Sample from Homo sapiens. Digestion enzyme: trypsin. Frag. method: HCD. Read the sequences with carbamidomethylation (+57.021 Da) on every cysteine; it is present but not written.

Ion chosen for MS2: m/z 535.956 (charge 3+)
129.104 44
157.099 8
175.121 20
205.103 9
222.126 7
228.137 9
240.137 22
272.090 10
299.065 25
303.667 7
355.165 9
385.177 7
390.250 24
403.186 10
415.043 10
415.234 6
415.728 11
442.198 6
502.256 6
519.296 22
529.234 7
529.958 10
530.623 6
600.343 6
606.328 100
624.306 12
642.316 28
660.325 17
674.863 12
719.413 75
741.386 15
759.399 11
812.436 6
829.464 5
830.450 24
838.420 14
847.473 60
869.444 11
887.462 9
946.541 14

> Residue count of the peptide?
The peptide is 14 residues long.

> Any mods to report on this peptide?
No, none.

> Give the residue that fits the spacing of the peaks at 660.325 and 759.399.
The gap equals 99.074 and corresponds to valine (V), which has a residue mass of 99.068.

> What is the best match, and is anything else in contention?
EKDSSLVQLSESKR
Confidence in the match: 99%
Next best: none in contention

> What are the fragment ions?
y1	175.121
internal-VQ	228.137
b2-H2O	240.137
y5++	303.667
b3-H2O	355.165
y3	390.250
internal-DSSL	403.186
y7-H2O++	415.234
y7-NH3++	415.728
b4-H2O	442.198
y4	519.296
b5-H2O	529.234
parent-H2O+++	529.958
y5	606.328
b6-H2O	642.316
b6	660.325
y12++	674.863
y6	719.413
b7-H2O	741.386
b7	759.399
y7-H2O	829.464
y7-NH3	830.450
y7	847.473
b8-H2O	869.444
b8	887.462
y8	946.541

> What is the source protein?
Calcium-binding and coiled-coil domain-containing protein 1 (CALCOCO1, Q9P1Z2), residues 457 to 470.

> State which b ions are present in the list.
b6, b7 and b8.